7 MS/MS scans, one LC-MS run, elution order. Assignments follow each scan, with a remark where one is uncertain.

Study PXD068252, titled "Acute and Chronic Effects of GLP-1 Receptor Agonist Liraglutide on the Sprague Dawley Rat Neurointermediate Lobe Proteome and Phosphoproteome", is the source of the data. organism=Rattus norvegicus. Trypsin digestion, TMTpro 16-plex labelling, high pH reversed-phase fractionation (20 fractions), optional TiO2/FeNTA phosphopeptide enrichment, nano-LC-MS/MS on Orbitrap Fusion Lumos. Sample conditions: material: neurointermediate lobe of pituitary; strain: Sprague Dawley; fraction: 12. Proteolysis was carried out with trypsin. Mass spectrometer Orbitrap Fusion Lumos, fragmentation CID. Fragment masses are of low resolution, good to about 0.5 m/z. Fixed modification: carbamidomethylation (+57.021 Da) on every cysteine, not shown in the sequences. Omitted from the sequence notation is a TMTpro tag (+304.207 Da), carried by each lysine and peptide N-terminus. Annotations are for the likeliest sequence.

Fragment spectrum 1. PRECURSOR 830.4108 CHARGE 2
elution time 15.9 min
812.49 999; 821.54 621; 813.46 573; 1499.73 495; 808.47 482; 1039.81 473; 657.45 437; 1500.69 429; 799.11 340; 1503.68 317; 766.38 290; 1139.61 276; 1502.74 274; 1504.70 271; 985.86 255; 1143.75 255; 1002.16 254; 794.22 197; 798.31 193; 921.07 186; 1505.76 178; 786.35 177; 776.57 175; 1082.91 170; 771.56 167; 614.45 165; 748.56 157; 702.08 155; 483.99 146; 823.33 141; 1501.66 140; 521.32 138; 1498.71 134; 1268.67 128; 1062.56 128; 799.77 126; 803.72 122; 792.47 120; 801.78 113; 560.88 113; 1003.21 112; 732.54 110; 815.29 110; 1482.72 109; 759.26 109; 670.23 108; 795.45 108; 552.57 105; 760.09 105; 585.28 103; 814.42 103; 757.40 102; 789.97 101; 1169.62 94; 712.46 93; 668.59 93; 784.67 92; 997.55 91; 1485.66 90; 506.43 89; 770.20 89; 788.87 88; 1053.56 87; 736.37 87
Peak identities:
521.32,b2+
736.37,y8+
821.54,precursor-H2O++
823.33,b5+
1139.61,y12+
1169.62,b9+
1268.67,y13+
1485.66,b13+
Assignment: SESSQTGTSATSGR
Confidence: favoured, 70%
Alternatives: other (outside chance, 30%)
Precursor neutral mass: 1658.807 Da

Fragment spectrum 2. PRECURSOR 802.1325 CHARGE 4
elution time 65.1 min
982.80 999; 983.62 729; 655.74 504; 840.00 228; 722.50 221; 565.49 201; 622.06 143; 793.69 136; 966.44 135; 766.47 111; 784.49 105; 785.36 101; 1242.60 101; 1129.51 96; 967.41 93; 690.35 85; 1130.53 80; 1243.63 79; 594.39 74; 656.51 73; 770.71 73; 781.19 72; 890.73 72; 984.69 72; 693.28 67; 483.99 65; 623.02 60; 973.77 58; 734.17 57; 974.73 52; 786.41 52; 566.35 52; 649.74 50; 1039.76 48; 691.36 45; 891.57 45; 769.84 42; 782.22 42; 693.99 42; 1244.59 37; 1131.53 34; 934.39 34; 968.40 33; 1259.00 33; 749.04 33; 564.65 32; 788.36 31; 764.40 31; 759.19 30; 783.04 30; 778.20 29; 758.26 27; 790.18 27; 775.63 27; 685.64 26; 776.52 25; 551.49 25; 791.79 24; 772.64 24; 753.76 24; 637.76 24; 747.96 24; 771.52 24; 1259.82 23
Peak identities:
622.06,b7++
655.74,y16+++
690.35,y7+
691.36,y7+ isotope
722.50,b3+
966.44,b5+
967.41,b5+ isotope
982.80,y16++
1129.51,b6+
1130.53,b6+ isotope
1242.60,b7+ or y20++
Assignment: CQEEN(deam)YLPSPCQSGQKPCGSGGR
Confidence: favoured, 70%
Alternatives: CQ(deam)EENYLPSPCQSGQKPCGSGGR (outside chance, 5%); other (outside chance, 25%)
Precursor neutral mass: 3204.501 Da

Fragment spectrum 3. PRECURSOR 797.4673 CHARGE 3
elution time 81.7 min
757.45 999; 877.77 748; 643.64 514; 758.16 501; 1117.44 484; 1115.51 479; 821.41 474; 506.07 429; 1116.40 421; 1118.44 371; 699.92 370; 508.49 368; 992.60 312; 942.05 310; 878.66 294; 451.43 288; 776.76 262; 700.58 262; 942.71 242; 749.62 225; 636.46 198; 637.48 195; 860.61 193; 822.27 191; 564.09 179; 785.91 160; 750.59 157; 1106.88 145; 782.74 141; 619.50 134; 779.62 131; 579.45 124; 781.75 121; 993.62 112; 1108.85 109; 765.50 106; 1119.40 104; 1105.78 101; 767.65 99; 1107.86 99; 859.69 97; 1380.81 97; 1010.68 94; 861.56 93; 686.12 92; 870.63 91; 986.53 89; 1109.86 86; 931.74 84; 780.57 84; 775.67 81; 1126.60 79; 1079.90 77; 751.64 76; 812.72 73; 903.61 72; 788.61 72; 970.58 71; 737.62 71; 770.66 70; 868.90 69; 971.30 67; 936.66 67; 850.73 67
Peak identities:
451.43,y1+
506.07,b4++
508.49,y2+
579.45,b5++
619.50,y3-NH3+
636.46,y3+
643.64,b6++
699.92,b7++
737.62,b1+
749.62,y4+
757.45,b8++
812.72,b9-H2O++
821.41,b9++
859.69,y5-H2O+
860.61,y5-NH3+
861.56,y5-NH3+ isotope
877.77,y5+
942.05,b11++
970.58,b12++
992.60,y6+
993.62,y6+ isotope
1010.68,b4+
1105.78,y7+
1380.81,y9+
Assignment: KGTDFQLN(deam)QLQGK
Confidence: probable, 90%
Alternatives: KGTDFQLNQ(deam)LQGK (outside chance, 5%)
Precursor error: +0.6 ppm
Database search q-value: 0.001
Precursor neutral mass: 2389.380 Da

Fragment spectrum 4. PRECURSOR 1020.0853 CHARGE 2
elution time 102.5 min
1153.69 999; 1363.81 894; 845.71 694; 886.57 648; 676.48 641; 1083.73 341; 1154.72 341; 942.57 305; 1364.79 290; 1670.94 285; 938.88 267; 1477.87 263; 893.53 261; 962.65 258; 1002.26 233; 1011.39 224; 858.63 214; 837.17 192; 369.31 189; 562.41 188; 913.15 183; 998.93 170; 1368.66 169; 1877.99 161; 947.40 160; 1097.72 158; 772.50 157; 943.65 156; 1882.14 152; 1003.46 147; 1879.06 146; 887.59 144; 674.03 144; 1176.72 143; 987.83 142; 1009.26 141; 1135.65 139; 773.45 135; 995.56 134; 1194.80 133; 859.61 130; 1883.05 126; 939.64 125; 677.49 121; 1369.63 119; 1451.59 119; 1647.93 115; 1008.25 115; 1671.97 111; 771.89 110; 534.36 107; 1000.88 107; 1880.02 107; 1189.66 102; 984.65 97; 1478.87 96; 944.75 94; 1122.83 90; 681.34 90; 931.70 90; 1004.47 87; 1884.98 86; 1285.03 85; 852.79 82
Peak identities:
369.31,y3+
534.36,a3+
562.41,b3+
676.48,b4+
677.49,b4+ isotope
773.45,b5+
845.71,y7+
858.63,a6+
886.57,b6+
887.59,b6+ isotope
942.57,y8+
943.65,y8+ isotope
1011.39,precursor-H2O++
1097.72,b8+
1135.65,y10-H2O+
1153.69,y10+
1154.72,y10+ isotope
1176.72,b9-H2O+
1194.80,b9+
1363.81,y12+
1364.79,y12+ isotope
1477.87,y13+
1478.87,y13+ isotope
1647.93,y15+
1670.94,b13+
1671.97,b13+ isotope
Assignment: SGLNPLPNPSYLLPPR
Confidence: secure, 99%
Precursor error: +1.2 ppm
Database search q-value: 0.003
Protein match: Alpha-internexin (Ina, P23565)
Residues: 415-430
Precursor neutral mass: 2038.156 Da
Termini: one end was not made by the enzyme

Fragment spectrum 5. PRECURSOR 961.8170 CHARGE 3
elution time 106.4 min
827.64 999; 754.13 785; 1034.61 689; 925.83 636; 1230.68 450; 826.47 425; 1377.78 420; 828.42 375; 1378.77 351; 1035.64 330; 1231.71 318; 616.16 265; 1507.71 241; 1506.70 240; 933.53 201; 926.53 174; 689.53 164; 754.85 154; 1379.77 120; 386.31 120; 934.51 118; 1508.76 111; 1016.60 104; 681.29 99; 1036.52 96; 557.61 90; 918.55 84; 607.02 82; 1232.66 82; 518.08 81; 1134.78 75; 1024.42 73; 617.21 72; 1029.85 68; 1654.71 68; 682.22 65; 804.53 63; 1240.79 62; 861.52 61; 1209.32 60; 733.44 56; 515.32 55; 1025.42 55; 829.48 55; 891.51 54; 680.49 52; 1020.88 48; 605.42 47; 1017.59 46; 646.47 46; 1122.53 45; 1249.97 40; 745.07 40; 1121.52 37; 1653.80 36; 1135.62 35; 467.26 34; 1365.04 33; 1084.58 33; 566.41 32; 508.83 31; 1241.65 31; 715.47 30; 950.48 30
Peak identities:
386.31,y3+
518.08,b7++
616.16,b9++ or y5+
646.47,b3+
689.53,b10++
715.47,b4-H2O+
733.44,b4+
754.13,y14++
804.53,b5+
826.47,y7+
827.64,y15++
925.83,y17++
933.53,b6+
934.51,b6+ isotope
1016.60,b7-H2O+
1017.59,b7-H2O+ isotope
1034.61,b7+
1035.64,b7+ isotope
1134.78,b19++
1230.68,b9+
1231.71,b9+ isotope
1240.79,b21-H2O++
1377.78,b10+
1378.77,b10+ isotope
1506.70,y14+
1507.71,y14+ isotope
1653.80,y15+
Assignment: LDLSAETPVFPGNGDEQ(-nh3)PLTENPR
Confidence: outside chance, 25%
Alternatives: LDLSAETPVFPGN(-nh3)GDEQPLTENPR (outside chance, 10%); other (favoured, 65%)
Precursor neutral mass: 2882.429 Da

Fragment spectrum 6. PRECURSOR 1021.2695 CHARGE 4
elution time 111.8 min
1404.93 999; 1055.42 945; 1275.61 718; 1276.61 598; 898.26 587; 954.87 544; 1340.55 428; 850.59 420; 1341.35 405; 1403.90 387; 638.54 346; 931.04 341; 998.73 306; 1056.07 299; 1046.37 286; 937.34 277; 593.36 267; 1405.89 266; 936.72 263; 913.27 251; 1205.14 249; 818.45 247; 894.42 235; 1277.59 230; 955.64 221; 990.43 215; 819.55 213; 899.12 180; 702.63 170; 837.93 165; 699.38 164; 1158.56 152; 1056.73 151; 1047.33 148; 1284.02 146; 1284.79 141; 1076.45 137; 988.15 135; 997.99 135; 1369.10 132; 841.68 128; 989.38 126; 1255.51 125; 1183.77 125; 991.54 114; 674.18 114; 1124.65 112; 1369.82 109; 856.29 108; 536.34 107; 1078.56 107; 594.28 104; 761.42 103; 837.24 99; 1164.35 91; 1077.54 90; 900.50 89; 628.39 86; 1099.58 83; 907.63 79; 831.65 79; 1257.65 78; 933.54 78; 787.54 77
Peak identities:
536.34,y4+
593.36,y5+
594.28,y5+ isotope
638.54,y13++
702.63,y15++
761.42,y7+
787.54,y17++
818.45,y8+
837.93,y18++
841.68,b12++
898.26,b13++
933.54,y9+
954.87,b14++
990.43,y10+
991.54,y10+ isotope
997.99,b15++
1055.42,b16++
1255.51,b20++
1257.65,y13-H2O+
1275.61,y13+
1276.61,y13+ isotope
1284.02,b21++
1340.55,b22++
1369.10,b23++
1403.90,y15+
Assignment: LIVGFPEYGHTYILSNPSDTGIGAPTSGN(deam)GPAGPYTR
Confidence: probable, 90%
Precursor error: +2.3 ppm
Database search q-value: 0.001
Precursor neutral mass: 4081.049 Da

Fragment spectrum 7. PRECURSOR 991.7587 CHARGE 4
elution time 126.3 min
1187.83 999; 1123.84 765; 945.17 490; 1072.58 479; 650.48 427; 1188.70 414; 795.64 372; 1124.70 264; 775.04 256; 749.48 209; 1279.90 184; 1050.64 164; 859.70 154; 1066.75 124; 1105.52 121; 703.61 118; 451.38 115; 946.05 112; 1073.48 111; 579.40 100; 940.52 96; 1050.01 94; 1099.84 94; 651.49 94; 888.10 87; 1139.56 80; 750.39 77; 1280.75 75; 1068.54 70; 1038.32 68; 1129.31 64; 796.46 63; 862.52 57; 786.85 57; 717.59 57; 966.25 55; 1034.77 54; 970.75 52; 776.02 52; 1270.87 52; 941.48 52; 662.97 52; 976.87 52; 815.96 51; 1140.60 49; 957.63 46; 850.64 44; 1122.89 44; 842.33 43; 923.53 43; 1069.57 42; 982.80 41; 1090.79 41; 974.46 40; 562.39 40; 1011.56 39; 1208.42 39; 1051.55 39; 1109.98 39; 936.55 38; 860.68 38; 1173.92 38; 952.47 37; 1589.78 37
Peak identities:
451.38,y1+
562.39,y2-NH3+
579.40,y2+
650.48,y3+
651.49,y3+ isotope
703.61,y10++
717.59,b9++
749.48,y4+
750.39,y4+ isotope
775.04,b10++
795.64,y12++
850.64,b5+
859.70,y13++
862.52,y5+
888.10,b12++
945.17,b13++
1038.32,y16++
1050.01,b15++
1072.58,y7-H2O+
1073.48,y7-H2O+ isotope
1090.79,y7+
1123.84,b16++
1187.83,b17++
1208.42,y19++
1279.90,b19++
1589.78,y12+
Assignment: FILDGWHEMDPENPLFQPSPSMNNLVAQK picked at isotope +1
Confidence: probable, 90%
Precursor neutral mass: 3963.006 Da (M+1 peak)